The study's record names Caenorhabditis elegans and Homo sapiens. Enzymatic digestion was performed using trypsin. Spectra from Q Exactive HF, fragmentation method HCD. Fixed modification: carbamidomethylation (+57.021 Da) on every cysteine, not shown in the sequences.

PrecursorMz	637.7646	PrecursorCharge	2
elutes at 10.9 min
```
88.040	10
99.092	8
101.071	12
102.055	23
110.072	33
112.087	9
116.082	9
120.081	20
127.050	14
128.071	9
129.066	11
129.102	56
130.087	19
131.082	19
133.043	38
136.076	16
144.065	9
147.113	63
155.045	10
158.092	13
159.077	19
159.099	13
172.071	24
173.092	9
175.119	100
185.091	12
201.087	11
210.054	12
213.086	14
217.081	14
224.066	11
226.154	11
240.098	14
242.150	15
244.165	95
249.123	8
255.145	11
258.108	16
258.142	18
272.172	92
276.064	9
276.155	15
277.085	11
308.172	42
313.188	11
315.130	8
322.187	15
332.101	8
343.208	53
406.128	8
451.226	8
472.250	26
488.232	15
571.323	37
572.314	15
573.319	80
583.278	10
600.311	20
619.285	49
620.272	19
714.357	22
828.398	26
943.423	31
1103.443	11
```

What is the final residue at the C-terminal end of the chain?
R, arginine.

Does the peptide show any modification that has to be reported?
Negative.

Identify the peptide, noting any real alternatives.
GNCDNNQEAPR
Assignment confidence: almost certain, 99%

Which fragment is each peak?
88.040 [imm(D)], 101.071 [imm(Q)], 102.055 [imm(E)], 112.087 [imm(R-NH3)], 133.043 [imm(C(cam))], 155.045 [b2-NH3+], 158.092 [y1-NH3+], 172.071 [b2+], 175.119 [y1+], 255.145 [y2-NH3+], 272.172 [y2+], 332.101 [b3+], 343.208 [y3+], 472.250 [y4+], 583.278 [y5-NH3+], 600.311 [y5+], 714.357 [y6+], 828.398 [y7+], 943.423 [y8+], 1103.443 [y9+]

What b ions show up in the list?
b2 and b3.